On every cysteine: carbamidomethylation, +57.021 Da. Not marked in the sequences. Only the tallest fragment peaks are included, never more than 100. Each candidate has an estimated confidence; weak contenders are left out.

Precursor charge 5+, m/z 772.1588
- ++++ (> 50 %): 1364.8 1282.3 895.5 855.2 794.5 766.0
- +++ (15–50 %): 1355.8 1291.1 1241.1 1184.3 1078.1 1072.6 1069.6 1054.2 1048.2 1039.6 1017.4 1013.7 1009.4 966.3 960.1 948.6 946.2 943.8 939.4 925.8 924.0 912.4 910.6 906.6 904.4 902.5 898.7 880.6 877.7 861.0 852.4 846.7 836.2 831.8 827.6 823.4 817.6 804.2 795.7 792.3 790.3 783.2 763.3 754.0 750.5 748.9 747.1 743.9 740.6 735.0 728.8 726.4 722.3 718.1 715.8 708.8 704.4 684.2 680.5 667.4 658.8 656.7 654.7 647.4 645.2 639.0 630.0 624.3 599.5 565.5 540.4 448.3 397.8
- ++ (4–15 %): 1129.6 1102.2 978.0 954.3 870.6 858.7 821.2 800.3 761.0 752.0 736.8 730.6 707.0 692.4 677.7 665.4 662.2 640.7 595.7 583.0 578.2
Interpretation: SEDSEHFKAFEDAAEEFHPYITFYATFDSKVAK
Confidence: high, 99%
PTMs: none
Theoretical neutral mass: 3855.7581 Da
Error: -0.1 ppm
Explained intensity: 18%
Cleavages seen: 8 of 32
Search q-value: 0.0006
Protein: Calsequestrin (CASQ1, A0A6J0U028)
Residues: 176-208
Protein's organism: Pogona vitticeps
Neutral mass: 3855.758 Da
Residues the ladder does not order: S1-H18, P19-Y20, I21-T22, D28-K33
Fragment ions: y6 (647.4) | y7 (794.5) | y8 (895.5) | y9 (966.3) | b18++ (1054.2) | y10 (1129.6) | b20++ (1184.3) | b22-H2O++ (1282.3) | b22++ (1291.1) | b23++ (1364.8)

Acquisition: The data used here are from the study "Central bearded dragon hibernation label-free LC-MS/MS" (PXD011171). The specimen is from Pogona vitticeps. The proteins underwent trypsin digestion. Spectrometer: Orbitrap Fusion Lumos. Low-resolution MS/MS; allow 0.5 m/z on fragment masses.